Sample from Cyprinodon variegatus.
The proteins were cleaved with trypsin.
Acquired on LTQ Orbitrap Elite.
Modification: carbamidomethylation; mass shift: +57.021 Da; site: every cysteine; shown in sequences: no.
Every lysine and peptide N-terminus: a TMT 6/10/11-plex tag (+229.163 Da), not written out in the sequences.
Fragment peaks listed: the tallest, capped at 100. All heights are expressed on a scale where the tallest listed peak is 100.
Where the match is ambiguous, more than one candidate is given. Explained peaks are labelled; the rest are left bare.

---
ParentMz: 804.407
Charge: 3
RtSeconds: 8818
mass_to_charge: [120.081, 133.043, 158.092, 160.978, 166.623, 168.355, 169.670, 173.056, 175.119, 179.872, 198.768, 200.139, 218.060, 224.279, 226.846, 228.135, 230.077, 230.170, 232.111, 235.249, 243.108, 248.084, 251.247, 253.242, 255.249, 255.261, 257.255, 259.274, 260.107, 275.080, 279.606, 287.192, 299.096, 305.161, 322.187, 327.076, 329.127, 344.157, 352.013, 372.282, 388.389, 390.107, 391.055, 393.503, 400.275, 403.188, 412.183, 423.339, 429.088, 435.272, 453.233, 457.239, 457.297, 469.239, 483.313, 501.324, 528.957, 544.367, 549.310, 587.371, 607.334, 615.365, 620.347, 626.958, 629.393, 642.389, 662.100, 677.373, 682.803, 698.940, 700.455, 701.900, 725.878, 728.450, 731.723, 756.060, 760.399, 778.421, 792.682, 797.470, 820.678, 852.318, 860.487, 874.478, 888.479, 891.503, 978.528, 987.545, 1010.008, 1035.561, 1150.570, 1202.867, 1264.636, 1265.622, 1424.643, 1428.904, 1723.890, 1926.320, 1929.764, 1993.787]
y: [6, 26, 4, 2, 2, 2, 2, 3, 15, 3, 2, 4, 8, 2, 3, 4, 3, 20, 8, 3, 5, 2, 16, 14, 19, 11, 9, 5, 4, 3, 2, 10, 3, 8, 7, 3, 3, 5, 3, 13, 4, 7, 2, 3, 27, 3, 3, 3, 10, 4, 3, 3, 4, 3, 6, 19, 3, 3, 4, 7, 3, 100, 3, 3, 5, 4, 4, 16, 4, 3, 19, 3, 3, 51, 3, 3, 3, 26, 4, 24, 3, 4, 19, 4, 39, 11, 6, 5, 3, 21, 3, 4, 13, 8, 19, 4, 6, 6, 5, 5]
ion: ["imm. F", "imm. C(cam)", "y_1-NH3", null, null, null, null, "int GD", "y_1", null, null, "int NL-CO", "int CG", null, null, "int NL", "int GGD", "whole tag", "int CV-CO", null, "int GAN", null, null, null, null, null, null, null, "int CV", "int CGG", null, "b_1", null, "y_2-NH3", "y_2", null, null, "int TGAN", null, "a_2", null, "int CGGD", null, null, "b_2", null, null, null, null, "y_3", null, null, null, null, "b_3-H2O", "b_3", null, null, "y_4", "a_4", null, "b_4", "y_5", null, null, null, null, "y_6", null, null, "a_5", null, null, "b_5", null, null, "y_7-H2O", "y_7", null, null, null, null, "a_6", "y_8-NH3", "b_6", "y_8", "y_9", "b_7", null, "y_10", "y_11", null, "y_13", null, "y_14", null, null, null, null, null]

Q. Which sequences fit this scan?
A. GITNLCVCGGDGSLTGANIFR
ID confidence: almost certain, 99%

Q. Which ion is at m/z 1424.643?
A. The ion at m/z 1424.643 is y_14, corresponding to the last 14 residues (CGGDGSLTGANIFR), charge 1+.

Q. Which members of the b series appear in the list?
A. b1, b2, b3, b4, b5, b6 and b7.

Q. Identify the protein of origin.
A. ATP-dependent 6-phosphofructokinase (A0A3Q2GNP6), residues 109 to 129.

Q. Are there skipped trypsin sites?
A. The peptide contains none.